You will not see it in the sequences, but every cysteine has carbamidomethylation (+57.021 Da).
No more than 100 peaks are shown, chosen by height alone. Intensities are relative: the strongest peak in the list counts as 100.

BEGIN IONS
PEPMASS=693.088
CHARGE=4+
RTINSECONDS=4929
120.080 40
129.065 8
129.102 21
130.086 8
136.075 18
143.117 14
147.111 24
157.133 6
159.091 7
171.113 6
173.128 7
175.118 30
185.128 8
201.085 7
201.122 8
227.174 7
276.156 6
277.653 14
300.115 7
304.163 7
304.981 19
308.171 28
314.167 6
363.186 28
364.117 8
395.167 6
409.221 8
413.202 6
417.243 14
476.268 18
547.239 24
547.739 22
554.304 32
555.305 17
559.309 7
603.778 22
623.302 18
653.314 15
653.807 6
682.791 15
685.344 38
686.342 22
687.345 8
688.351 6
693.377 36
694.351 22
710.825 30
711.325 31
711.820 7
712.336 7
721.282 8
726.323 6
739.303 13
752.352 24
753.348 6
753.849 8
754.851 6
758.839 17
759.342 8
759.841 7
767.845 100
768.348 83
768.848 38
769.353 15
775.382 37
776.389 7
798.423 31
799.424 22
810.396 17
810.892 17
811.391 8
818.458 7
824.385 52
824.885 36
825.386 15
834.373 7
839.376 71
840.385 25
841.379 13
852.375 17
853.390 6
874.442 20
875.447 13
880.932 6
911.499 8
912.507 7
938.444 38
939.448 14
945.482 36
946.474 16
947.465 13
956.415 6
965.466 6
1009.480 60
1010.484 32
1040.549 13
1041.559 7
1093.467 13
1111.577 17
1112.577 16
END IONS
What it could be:
* IGHTGMETEHIVDNILAVSEM(ox)LSEK (prob. 0.99)
Modified residues: oxidation on M21 | Calculated mass: 2768.3361 Da | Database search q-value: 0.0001 | Precursor neutral mass: 2768.323 Da
Peak identities: 147.111 y1+ +K | 276.156 y2+ +E | 363.186 y3+ +S | 476.268 y4+ +L | 623.302 y5+ +M(ox) | 752.352 y6+ +E | 839.376 y7+ +S | 938.444 y8+ +V | 1009.480 y9+ +A | 171.113 b2+ +IG | 308.171 b3+ +H | 409.221 b4+ +T | 726.323 b7+ +GME | 956.415 b9+ +TE | 1093.467 b10+ +H | 547.239 b10++ | 603.778 b11++ +I | 653.314 b12++ +V | 710.825 b13++ +D | 767.845 b14++ +N | 824.385 b15++ +I | 880.932 b16++ +L | 129.102 y1-H2O+ | 130.086 y1-NH3+ | 559.309 y5-CH4SO+ | 688.351 y6-CH4SO+ | 775.382 y7-CH4SO+ | 874.442 y8-CH4SO+ | 945.482 y9-CH4SO+ | 758.839 b14-H2O++ | 143.117 a2+ | 157.133 int. LA-CO | 173.128 int. LS-CO | 185.128 int. LA | 201.122 int. LS | 227.174 int. IL | 364.117 int. SEM(ox) | 547.739 b10++ M+1 | 711.325 b13++ M+1 | 711.820 b13++ M+2 | 759.342 b14-H2O++ M+1 | 759.841 b14-H2O++ M+2 | 768.348 b14++ M+1 | 768.848 b14++ M+2 | 769.353 b14++ M+3 | 776.389 y7-CH4SO+ M+1 | 824.885 b15++ M+1 | 825.386 b15++ M+2 | 840.385 y7+ M+1 | 875.447 y8-CH4SO+ M+1 | 939.448 y8+ M+1 | 1010.484 y9+ M+1

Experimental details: Species sampled: Mus musculus. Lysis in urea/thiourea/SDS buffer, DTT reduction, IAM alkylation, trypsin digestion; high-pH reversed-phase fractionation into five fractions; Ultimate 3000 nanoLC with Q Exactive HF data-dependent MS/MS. Sample details: material: male germ cells; fraction: fraction 2. Protease for the digest: trypsin. Spectra from Q Exactive HF, fragmentation method HCD.